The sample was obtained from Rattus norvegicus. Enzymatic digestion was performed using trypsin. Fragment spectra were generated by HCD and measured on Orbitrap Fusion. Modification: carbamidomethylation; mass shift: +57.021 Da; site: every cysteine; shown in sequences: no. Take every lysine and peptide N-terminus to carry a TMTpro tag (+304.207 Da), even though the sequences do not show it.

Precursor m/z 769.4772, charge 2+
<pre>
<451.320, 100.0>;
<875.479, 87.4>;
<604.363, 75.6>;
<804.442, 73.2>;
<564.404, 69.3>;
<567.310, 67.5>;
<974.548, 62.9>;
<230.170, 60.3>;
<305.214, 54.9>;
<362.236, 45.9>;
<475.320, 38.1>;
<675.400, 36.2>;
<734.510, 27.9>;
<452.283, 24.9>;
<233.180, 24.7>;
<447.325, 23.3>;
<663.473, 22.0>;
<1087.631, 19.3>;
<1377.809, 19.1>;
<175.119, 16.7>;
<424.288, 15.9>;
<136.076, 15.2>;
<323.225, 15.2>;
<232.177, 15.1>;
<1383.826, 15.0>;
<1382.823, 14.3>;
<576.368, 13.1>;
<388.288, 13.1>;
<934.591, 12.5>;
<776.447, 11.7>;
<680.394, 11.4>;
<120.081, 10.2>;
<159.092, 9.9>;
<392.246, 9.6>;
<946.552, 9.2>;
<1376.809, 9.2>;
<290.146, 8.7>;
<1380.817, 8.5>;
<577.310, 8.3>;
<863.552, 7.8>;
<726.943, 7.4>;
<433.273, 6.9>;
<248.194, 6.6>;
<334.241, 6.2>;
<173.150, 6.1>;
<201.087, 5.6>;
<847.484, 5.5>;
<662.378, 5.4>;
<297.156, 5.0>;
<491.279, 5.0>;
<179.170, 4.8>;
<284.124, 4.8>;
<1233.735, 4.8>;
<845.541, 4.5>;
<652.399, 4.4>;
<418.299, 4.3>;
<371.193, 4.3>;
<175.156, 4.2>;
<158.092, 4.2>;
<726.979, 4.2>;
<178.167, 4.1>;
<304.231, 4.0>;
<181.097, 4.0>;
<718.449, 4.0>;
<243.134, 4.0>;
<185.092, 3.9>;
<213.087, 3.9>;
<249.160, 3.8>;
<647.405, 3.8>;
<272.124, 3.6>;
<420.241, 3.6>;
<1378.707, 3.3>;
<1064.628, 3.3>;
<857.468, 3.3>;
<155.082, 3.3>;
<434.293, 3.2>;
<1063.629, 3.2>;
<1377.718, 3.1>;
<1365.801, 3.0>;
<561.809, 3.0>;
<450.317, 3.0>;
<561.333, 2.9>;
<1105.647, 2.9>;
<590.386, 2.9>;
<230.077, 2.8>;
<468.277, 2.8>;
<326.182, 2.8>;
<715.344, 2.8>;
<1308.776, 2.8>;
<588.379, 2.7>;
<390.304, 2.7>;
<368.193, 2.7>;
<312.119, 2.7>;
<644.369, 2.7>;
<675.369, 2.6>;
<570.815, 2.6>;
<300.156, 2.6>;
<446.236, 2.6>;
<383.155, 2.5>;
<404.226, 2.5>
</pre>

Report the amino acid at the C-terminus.
K = lysine.

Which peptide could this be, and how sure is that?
{"GLEAEAVLK": 0.99}

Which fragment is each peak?
201.087 (int(EA)) | 243.134 (int(LE)) | 272.124 (int(AEA)) | 300.156 (int(EAV)) | 305.214 (cleaved tag) | 334.241 (a1) | 362.236 (b1) | 371.193 (int(AEAV)) | 434.293 (y1-17) | 447.325 (a2) | 451.320 (y1) | 475.320 (b2) | 564.404 (y2) | 576.368 (a3) | 604.363 (b3) | 647.405 (a4) | 663.473 (y3) | 675.400 (b4) | 734.510 (y4) | 776.447 (a5) | 804.442 (b5) | 845.541 (y5-18) | 847.484 (a6) | 857.468 (b6-18) | 863.552 (y5) | 875.479 (b6) | 934.591 (y6) | 946.552 (a7) | 974.548 (b7) | 1063.629 (y7) | 1064.628 (y7+i) | 1087.631 (b8)